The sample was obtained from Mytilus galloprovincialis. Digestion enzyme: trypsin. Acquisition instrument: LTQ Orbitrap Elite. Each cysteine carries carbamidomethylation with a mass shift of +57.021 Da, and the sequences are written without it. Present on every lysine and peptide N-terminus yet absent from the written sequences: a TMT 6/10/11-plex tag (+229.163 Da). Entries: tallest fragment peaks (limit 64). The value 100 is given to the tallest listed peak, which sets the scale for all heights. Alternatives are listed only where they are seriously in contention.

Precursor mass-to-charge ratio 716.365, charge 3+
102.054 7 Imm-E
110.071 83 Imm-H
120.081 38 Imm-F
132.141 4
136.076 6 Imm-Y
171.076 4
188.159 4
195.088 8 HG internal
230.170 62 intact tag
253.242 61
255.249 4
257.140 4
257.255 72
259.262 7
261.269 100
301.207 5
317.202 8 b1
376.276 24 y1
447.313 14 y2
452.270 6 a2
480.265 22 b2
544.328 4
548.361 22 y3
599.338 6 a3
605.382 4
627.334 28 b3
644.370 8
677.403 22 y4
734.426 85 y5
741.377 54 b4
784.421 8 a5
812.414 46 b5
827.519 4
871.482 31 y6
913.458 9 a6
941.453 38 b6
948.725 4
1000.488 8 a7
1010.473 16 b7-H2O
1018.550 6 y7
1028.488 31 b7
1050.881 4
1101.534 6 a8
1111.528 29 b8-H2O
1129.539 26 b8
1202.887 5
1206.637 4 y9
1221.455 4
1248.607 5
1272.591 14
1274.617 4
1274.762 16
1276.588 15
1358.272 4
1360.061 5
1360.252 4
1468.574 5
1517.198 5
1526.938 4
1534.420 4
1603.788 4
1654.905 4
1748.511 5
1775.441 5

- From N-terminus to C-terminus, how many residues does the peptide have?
  Peptide length = 15 residues.

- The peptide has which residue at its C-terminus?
  It is lysine (K).

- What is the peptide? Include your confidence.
  SYFNAESTFHGETAK
How sure: 0.99

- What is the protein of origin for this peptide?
  Amphiphysin (MGAL_10B030409, A0A8B6E4C0), residues 139 to 153.

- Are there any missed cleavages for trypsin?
  No missed cleavages.

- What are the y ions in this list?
  y1, y2, y3, y4, y5, y6, y7 and y9.